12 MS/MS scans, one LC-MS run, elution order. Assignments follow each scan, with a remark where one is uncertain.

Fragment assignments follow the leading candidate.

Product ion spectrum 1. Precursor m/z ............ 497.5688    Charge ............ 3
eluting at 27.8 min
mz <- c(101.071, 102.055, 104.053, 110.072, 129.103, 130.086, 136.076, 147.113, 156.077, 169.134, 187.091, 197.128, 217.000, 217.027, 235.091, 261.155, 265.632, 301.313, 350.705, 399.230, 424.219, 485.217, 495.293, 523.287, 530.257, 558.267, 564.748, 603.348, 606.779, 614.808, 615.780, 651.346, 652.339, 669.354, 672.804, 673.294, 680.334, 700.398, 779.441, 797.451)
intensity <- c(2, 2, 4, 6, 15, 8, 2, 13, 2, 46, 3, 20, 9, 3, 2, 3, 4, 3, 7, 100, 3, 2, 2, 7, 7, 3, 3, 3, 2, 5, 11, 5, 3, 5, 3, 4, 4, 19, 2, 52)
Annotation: y1+ +K = 147.113, y10++ = 614.808, y11++ +M = 680.334, b9++ = 564.748, b11++ +CL = 672.804, y1-H2O+ = 129.103, y1-NH3+ = 130.086, a2+ = 235.091, Imm-Q = 101.071, Imm-E = 102.055, Imm-M = 104.053, Imm-H = 110.072
Peptide: MMHRQETVDCLK
Confidence: high, 85%
Not ruled out: none in contention
Bonds covered: 4 of 11
Observed mass: 1489.685 Da

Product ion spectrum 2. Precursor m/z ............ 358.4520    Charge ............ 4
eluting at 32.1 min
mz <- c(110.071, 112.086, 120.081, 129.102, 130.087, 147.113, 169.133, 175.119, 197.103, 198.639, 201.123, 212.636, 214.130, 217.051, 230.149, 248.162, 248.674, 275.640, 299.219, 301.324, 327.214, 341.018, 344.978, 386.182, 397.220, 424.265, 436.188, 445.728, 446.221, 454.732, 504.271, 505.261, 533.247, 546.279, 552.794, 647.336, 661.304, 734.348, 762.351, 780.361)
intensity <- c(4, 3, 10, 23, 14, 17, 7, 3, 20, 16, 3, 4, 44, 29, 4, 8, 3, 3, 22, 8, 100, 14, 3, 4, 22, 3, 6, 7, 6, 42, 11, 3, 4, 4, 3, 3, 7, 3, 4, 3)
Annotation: y1+ +K = 147.113, y2+ +T = 248.162, y6++ = 397.220, y7++ +N(+0.98) = 454.732, y8++ +V = 504.271, y9++ +P = 552.794, b2+ +GR = 214.130, b3+ +I = 327.214, b4+ +P = 424.265, b4++ = 212.636, y1-H2O+ = 129.102, y1-NH3+ = 130.087, y2-H2O+ = 230.149, y7-H2O++ = 445.728, y7-NH3++ = 446.221, b2-NH3+ = 197.103, a3+ = 299.219, internal N(+0.98)NRF = 533.247, internal NRFQ = 546.279, Imm-R-NH3 = 112.086, Imm-F = 120.081
Peptide: GRIPVN(+0.98)NRFQTK
Confidence: high, 90%
Not ruled out: GRIPVNN(+0.98)RFQTK, very low, 10%
Too few site-determining ions to place the modification firmly.
Bonds covered: 7 of 11
Observed mass: 1429.779 Da

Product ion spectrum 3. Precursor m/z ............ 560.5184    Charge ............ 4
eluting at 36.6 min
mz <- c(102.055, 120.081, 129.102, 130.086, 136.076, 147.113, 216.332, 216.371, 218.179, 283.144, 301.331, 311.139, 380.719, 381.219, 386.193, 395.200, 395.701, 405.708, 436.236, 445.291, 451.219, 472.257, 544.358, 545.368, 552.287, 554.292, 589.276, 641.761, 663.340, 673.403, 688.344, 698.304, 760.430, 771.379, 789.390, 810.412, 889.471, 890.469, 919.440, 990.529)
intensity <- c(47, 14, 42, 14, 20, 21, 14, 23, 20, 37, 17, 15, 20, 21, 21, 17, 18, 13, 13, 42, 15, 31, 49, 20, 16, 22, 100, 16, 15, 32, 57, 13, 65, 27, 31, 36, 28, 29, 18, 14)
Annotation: y1+ +K = 147.113, y4+ +PPM = 472.257, y1-H2O+ = 129.102, y1-NH3+ = 130.086, b12-H2O++ = 641.761, b13-H2O++ = 698.304, Imm-E = 102.055
Peptide: DSPREETACHSSLPEKPPMK
Confidence: low, 60%
Not ruled out: none in contention
Observed mass: 2238.044 Da

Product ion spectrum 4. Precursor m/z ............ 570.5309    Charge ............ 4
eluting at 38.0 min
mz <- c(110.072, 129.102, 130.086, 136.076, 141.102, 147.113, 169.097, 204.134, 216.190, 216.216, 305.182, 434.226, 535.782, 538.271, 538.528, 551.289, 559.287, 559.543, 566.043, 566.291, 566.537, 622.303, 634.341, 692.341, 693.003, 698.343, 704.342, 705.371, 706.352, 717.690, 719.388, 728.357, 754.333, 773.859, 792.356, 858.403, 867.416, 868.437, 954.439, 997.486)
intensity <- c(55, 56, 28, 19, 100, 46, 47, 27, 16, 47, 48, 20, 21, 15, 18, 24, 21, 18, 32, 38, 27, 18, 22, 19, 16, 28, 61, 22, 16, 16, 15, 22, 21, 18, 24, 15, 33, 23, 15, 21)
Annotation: y1+ +K = 147.113, y2+ +G = 204.134, y3+ +T = 305.182, y4+ +E = 434.226, y6+ +SI = 634.341, y7+ +A = 705.371, y8+ +Y = 868.437, y9+ +E = 997.486, y19+++ = 704.342, b2+ +PA = 169.097, b7+ = 719.388, y1-H2O+ = 129.102, y1-NH3+ = 130.086, b16-NH3++ = 858.403, a2+ = 141.102, Imm-H = 110.072, Imm-Y = 136.076
Peptide: PAPRAPEPNNHTEYASIETGK
Confidence: very high, 99%
Not ruled out: none in contention
Bonds covered: 10 of 20
Observed mass: 2278.094 Da

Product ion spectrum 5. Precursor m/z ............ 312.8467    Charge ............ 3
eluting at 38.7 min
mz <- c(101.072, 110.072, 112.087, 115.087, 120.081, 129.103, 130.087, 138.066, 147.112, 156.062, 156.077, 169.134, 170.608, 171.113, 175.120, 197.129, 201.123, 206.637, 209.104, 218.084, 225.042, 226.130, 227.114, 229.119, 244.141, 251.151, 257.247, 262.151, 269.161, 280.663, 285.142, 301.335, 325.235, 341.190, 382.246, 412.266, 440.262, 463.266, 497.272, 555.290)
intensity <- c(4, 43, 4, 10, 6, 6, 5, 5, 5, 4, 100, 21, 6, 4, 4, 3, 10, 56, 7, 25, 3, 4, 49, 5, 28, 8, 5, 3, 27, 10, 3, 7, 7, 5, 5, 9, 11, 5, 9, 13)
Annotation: y1+ +H = 156.077, y2+ +L = 269.161, y3+ +I = 382.246, y4+ +D = 497.272, b2+ +SR = 244.141, b3+ +P = 341.190, b4+ +V = 440.262, b5+ +D = 555.290, y1-H2O+ = 138.066, y2-H2O+ = 251.151, b2-H2O+ = 226.130, b2-NH3+ = 227.114, a4+ = 412.266, internal PV-CO = 169.134, internal PV = 197.129, internal DI-CO = 201.123, internal DI = 229.119, Imm-H = 110.072, Imm-R-NH3 = 112.087
Peptide: SRPVDILH
Confidence: very high, 99%
Not ruled out: none in contention
Bonds covered: 6 of 7
Observed mass: 935.518 Da

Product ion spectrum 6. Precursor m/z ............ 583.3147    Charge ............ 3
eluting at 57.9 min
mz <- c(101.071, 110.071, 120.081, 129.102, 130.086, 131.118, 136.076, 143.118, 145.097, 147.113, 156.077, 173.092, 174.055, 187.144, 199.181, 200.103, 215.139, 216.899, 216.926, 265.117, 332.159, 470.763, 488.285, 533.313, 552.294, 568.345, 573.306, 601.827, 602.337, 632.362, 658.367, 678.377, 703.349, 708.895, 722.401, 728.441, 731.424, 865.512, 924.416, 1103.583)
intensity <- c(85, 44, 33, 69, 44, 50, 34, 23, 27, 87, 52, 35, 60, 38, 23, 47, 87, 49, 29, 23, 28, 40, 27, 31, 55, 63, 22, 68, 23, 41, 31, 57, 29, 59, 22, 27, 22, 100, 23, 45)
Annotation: y1+ +K = 147.113, y3++ +AA = 145.097, y10+ = 1103.583, y10++ = 552.294, y11++ +V = 601.827, y12++ +L = 658.367, y13++ +T = 708.895, b2+ +LW(+31.99) = 332.159, y1-H2O+ = 129.102, y1-NH3+ = 130.086, Imm-Q = 101.071
Peptide: LW(+31.99)TLVSEQTRVNAAK
Confidence: low, 40%
Not ruled out: none in contention
Observed mass: 1746.922 Da

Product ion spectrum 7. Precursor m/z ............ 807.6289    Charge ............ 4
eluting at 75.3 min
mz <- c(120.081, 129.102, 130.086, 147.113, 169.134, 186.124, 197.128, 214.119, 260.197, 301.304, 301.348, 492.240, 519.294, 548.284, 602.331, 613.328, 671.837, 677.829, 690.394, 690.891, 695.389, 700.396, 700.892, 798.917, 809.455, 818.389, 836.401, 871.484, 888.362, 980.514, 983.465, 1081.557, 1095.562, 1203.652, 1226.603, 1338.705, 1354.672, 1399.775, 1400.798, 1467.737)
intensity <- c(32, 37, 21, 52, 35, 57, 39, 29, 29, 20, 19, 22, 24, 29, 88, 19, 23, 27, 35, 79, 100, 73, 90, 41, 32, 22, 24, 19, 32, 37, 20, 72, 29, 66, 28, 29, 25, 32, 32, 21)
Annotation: y1+ +K = 147.113, y2+ +L = 260.197, y5+ +HES = 613.328, y7+ +PV = 809.455, y9+ +GN = 980.514, y10+ +T = 1081.557, y13+ +SAV = 1338.705, b7+ = 836.401, b8+ +F = 983.465, b8++ = 492.240, b15++ = 888.362, y1-H2O+ = 129.102, y1-NH3+ = 130.086, b7-H2O+ = 818.389, Imm-F = 120.081
Peptide: EHGRNELFTDSECQEISAVTGNPVHESLK isolated at M+1
Confidence: moderate, 80%
Not ruled out: EHGRNELFTDSECQ(+0.98)EISAVTGNPVHESLK, very low, 10%
A deamidated peptide is hard to tell from a heavier isotope of the unmodified one.
Observed mass: 3226.486 Da (M+1 peak)

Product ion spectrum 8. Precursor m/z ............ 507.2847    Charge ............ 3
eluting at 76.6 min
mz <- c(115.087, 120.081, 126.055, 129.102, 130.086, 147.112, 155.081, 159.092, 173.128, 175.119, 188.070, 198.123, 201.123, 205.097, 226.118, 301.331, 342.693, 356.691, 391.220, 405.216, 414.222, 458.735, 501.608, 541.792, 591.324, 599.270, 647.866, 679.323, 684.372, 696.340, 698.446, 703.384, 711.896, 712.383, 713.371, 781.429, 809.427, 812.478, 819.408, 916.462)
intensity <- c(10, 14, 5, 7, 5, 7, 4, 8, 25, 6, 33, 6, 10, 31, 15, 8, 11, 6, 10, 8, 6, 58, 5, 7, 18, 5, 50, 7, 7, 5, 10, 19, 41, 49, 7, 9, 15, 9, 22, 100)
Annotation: y1+ +R = 175.119, y8++ = 541.792, y9++ +V = 591.324, y10++ +L = 647.866, y11++ +Q = 711.896, b2+ +PQ = 226.118, y11-NH3++ = 703.384, a2+ = 198.123, precursor-NH3+++ = 501.608, Imm-F = 120.081
Peptide: PQLVTRFQEVFR
Confidence: high, 85%
Not ruled out: none in contention
Bonds covered: 5 of 11
Observed mass: 1518.832 Da

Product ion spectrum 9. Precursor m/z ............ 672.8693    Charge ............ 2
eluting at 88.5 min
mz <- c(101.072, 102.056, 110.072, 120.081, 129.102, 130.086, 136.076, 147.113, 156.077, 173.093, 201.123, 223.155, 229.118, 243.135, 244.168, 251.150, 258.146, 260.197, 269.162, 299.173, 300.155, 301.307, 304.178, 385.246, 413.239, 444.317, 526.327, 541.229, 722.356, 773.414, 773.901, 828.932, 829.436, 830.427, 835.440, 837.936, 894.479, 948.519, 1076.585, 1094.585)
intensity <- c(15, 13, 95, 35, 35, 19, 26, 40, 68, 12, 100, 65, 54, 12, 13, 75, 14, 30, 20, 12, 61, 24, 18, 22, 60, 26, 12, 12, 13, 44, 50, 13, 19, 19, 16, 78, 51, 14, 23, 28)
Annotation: y1+ +H = 156.077, y2+ +L = 269.162, y10+ = 1094.585, b2+ +HL = 251.150, b7+ = 722.356, b8+ +L = 835.440, b9+ +L = 948.519, b10+ +Q = 1076.585, b3-H2O+ = 304.178, a2+ = 223.155, Imm-Q = 101.072, Imm-E = 102.056, Imm-H = 110.072
Peptide: HLAGVEDLLQLH
Confidence: very high, 99%
Not ruled out: none in contention
Bonds covered: 6 of 11
Observed mass: 1343.724 Da

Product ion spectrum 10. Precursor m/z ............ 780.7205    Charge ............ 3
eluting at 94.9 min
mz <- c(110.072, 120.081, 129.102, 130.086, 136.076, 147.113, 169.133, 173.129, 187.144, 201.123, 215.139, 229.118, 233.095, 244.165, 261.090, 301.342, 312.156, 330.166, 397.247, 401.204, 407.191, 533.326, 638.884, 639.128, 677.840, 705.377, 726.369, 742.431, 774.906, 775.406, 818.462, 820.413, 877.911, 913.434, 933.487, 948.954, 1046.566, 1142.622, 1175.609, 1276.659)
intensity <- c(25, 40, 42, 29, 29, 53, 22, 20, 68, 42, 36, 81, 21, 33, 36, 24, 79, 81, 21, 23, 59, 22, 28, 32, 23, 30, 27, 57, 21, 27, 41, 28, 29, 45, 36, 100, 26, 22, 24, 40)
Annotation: y1+ +K = 147.113, y4+ +RVM = 533.326, y6+ +GD = 705.377, y7+ +L = 818.462, y8+ +D = 933.487, y9+ +L = 1046.566, y10+ +E = 1175.609, y11+ +T = 1276.659, y14++ +ESF = 820.413, y15++ +D = 877.911, y16++ +A = 913.434, y17++ +A = 948.954, b2+ +ID = 229.118, b3+ +T = 330.166, y1-H2O+ = 129.102, y1-NH3+ = 130.086, b3-H2O+ = 312.156, a2+ = 201.123, internal TI-CO = 187.144, internal TI = 215.139, internal DTIA = 401.204, Imm-F = 120.081
Peptide: IDTIAADESFTELDLGDRVMK isolated at M+1
Confidence: very high, 99%
Not ruled out: none in contention
Bonds covered: 14 of 20
Observed mass: 2339.140 Da (M+1 peak)

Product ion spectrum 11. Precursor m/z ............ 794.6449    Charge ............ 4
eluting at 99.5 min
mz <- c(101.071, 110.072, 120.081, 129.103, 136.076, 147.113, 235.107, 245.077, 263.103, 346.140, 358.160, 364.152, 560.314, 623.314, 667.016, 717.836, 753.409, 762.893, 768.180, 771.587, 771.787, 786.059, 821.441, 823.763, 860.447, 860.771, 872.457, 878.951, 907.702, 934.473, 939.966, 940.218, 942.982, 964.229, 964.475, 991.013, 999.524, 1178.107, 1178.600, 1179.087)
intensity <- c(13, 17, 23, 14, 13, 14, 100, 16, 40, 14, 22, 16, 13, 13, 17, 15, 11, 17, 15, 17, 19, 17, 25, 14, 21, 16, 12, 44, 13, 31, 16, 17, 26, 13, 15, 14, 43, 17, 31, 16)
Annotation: y1+ +K = 147.113, y14++ = 821.441, y15++ +N(+0.98) = 878.951, y16++ +Q = 942.982, y17++ +L = 999.524, y20++ +DEI = 1178.107, b2+ +DF = 263.103, b3+ +T = 364.152, y1-H2O+ = 129.103, y16-NH3++ = 934.473, y17-NH3++ = 991.013, b3-H2O+ = 346.140, a2+ = 235.107, internal DE = 245.077, internal IDE = 358.160, Imm-Q = 101.071, Imm-H = 110.072, Imm-F = 120.081, y20++ iso1 = 1178.600
Peptide: DFTSEQIDEILQN(+0.98)HTEIVFARTSPQQK
Confidence: low, 60%
Not ruled out: DFTSEQIDEILQNHTEIVFARTSPQQ(+0.98)K, very low, 10%; DFTSEQIDEILQNHTEIVFARTSPQ(+0.98)QK, very low, 5%
Too few site-determining ions to place the modification firmly.
Observed mass: 3174.550 Da

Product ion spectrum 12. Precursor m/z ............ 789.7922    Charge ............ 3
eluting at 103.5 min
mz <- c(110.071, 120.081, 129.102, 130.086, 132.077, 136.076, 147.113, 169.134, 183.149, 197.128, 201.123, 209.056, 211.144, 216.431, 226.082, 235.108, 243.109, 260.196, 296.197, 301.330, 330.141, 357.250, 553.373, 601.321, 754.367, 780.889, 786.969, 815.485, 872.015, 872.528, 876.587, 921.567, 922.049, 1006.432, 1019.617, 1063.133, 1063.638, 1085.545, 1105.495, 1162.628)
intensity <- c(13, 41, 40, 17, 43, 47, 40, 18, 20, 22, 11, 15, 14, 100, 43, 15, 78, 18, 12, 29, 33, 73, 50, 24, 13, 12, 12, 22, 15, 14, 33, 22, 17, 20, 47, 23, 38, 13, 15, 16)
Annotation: y1+ +K = 147.113, y2+ +L = 260.196, y3+ +P = 357.250, y5+ +PV = 553.373, y8+ +PII = 876.587, y14++ = 786.969, y15++ +G = 815.485, y16++ +L = 872.015, y17++ +V = 921.567, y19++ +PV = 1019.617, y20++ +S = 1063.133, b2+ +NQ = 243.109, b3+ +S = 330.141, y1-H2O+ = 129.102, y1-NH3+ = 130.086, b2-NH3+ = 226.082, internal PV-CO = 169.134, internal PI-CO = 183.149, internal PV = 197.128, internal PI = 211.144, internal PVV = 296.197, y20++ iso1 = 1063.638
Peptide: NQSPVVLGPIKN(+0.98)QDPIIPVPLK
Confidence: high, 85%
Not ruled out: NQSPVVLGPIKNQ(+0.98)DPIIPVPLK, very low, 5%
Too few site-determining ions to place the modification firmly.
Bonds covered: 11 of 21
Observed mass: 2366.355 Da

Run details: The sample analysed here came from Mus musculus. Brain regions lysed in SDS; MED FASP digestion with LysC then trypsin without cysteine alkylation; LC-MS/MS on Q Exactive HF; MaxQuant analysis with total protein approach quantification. Experimental condition: strain: C57BL/10J; extract: SDS lysate, MED FASP LysC and trypsin digest. The enzyme used for digestion was trypsin. Acquired on Q Exactive HF with HCD.